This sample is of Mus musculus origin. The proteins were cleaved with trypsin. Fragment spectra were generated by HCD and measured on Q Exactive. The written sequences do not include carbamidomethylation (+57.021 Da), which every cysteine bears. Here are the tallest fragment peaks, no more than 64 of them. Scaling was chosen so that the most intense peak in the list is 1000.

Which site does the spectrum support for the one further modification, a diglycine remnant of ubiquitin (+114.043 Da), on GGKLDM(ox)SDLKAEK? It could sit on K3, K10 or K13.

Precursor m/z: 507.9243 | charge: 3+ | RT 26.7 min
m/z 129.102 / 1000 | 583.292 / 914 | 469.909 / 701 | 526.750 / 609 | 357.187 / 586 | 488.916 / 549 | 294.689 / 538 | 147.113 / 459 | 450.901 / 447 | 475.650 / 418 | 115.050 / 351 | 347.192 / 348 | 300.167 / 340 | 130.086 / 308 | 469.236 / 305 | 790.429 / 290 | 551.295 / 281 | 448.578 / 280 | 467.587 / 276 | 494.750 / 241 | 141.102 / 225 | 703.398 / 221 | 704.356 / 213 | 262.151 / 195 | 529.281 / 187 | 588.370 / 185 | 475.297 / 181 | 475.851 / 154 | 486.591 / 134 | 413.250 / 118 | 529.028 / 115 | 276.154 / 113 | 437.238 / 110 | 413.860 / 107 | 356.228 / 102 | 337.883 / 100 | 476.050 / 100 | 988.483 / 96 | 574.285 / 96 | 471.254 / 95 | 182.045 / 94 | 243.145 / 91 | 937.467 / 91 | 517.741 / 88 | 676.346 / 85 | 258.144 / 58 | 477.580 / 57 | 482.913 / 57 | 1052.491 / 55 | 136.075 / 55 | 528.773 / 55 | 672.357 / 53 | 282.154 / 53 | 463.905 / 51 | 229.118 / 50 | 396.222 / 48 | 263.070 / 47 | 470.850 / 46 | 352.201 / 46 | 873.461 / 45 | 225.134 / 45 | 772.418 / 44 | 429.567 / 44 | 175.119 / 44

Take b3 at 357.187, y9++ at 526.750 and y10++ at 583.292: this evidence fits K3 and not K10. Compatible with b3 at 357.187, y9++ at 526.750 and y10++ at 583.292: K3. Not compatible: K13. The modification lies on K3, hence GGK(gg)LDM(ox)SDLKAEK.

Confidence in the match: very high
Peak labels: y1 at 147.113 | y2 at 276.154 | y3 at 347.192 | y5 at 588.370 | y5++ at 294.689 | y6 at 703.398 | y6++ at 352.201 | y7 at 790.429 | y8 at 937.467 | y8++ at 469.236 | y9 at 1052.491 | y9++ at 526.750 | y10++ at 583.292 | y11++ at 704.356 | y11+++ at 469.909 | y12+++ at 488.916 | b2 at 115.050 | b3 at 357.187 | y1-H2O at 129.102 | y1-NH3 at 130.086 | y2-H2O at 258.144 | y7-H2O at 772.418 | y8-CH4SO at 873.461 | y8-CH4SO++ at 437.238 | y9-CH4SO++ at 494.750 | y9-H2O++ at 517.741 | y10-CH4SO++ at 551.295 | y10-H2O++ at 574.285 | y11-CH4SO++ at 672.357 | p-CH4SO+++ at 486.591 | int(LD) at 229.118 | int(DM(ox)) at 263.070 | int(GK(gg)) at 300.167 | int(K(gg)L) at 356.228 | int(GK(gg)L) at 413.250 | int(K(gg)LD) at 471.254